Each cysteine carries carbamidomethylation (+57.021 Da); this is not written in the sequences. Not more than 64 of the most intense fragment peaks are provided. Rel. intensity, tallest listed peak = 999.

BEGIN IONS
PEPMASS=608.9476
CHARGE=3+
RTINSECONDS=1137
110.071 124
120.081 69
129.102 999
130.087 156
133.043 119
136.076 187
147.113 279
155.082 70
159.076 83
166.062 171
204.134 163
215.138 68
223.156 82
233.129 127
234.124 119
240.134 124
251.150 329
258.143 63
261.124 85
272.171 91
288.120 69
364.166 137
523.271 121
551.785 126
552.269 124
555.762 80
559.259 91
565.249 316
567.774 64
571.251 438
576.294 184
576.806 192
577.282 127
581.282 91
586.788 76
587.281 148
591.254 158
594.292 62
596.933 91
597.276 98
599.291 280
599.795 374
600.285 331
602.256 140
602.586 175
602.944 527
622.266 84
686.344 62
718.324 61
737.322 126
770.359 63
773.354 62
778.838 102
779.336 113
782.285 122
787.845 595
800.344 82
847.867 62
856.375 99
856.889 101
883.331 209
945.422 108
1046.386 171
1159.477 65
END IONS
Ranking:
#1 IHTGEKLYTCEECGK 0.99
Molecular formula: C76H121N21O27S2
Share of listed intensity explained: 51%
Peak identities: 110.071: Imm-H; 129.102: y1-18; 130.087: y1-17; 133.043: Imm-C(cam); 136.076: Imm-Y; 147.113: y1; 204.134: y2; 223.156: a2; 251.150: b2; 288.120: internal TGE; 364.166: y3; 571.251: y14^3; 602.944: precursor-18^3; 737.322: y12^2; 778.838: y13-18^2; 779.336: y13-17^2; 782.285: y6; 787.845: y13^2; 847.867: y14-17^2; 856.375: y14^2; 883.331: y7; 1046.386: y8; 1159.477: y9

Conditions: The data were collected using HCD fragmentation. The peptides are synthetic standards.